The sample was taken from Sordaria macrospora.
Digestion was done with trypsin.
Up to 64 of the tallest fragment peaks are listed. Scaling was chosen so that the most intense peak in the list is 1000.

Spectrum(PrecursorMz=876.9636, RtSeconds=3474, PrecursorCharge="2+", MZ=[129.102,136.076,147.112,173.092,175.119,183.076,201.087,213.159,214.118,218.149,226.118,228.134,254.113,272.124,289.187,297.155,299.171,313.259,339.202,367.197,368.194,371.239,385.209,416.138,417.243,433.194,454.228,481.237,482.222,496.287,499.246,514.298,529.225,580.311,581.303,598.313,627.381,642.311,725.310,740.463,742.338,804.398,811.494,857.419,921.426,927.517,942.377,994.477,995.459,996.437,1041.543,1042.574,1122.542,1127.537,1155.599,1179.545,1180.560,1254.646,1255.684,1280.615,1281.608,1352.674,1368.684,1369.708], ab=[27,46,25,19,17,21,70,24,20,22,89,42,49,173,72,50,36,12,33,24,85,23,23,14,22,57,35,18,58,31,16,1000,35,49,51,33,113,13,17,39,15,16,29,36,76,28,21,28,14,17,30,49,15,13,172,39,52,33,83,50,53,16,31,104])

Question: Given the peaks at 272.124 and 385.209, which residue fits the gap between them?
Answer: Delta = 113.085; match: leucine or isoleucine (L/I) (residue mass 113.084).

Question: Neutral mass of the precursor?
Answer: 1751.913 Da, calculated as (m/z − 1.00728) × 2.

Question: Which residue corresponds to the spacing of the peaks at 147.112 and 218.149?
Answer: Measured gap 71.037 versus residue mass 71.037: a match to alanine (A).

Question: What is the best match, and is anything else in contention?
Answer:
  EAALNVNDDALIPQAAK, probability 0.99

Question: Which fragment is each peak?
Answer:
* 129.102 = y1-H2O
* 147.112 = y1
* 173.092 = a2
* 183.076 = b2-H2O
* 201.087 = b2
* 214.118 = int(NV)
* 218.149 = y2
* 226.118 = int(PQ)
* 228.134 = int(LN)
* 254.113 = b3-H2O
* 272.124 = b3
* 289.187 = y3
* 297.155 = int(PQA)
* 299.171 = int(ALN)
* 339.202 = int(IPQ)
* 367.197 = b4-H2O
* 368.194 = int(PQAA)
* 385.209 = b4
* 416.138 = int(NDDA)
* 417.243 = y4
* 481.237 = b5-H2O
* 482.222 = b5-NH3
* 499.246 = b5
* 514.298 = y5
* 580.311 = b6-H2O
* 581.303 = b6-NH3
* 598.313 = b6
* 627.381 = y6
* 740.463 = y7
* 811.494 = y8
* 995.459 = b10-H2O
* 996.437 = b10-NH3
* 1041.543 = y10
* 1155.599 = y11
* 1254.646 = y12